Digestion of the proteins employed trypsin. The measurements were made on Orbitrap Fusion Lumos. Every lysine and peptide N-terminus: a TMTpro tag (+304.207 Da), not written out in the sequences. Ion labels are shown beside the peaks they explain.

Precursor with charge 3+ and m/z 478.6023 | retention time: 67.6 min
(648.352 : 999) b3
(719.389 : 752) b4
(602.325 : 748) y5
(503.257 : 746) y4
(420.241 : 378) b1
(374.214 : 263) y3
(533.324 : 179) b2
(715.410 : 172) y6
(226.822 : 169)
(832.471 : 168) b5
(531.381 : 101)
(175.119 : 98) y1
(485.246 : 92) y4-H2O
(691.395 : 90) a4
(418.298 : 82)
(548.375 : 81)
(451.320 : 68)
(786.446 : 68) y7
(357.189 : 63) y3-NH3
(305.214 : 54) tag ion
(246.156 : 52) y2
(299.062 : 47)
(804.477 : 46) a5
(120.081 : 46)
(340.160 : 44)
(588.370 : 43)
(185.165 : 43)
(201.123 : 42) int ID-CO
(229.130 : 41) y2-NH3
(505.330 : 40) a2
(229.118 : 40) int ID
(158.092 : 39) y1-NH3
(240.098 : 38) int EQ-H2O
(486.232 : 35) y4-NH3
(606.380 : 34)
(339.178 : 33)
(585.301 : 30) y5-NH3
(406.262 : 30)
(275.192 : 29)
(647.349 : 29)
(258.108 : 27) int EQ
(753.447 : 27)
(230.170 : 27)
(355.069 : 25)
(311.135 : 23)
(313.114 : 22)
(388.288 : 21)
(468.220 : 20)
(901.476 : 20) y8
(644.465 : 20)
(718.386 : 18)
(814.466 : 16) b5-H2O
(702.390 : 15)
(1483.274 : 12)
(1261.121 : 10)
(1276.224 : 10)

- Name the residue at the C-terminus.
  Arginine [R].

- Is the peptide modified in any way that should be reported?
  The answer is no.

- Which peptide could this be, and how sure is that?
  1. DIDALVEQAR | 0.99

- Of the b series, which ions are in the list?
  b1, b2, b3, b4 and b5.

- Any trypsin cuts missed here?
  No missed sites.

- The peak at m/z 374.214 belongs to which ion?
  Identity of m/z 374.214: y3 - the last 3 residues (QAR), charge 1+.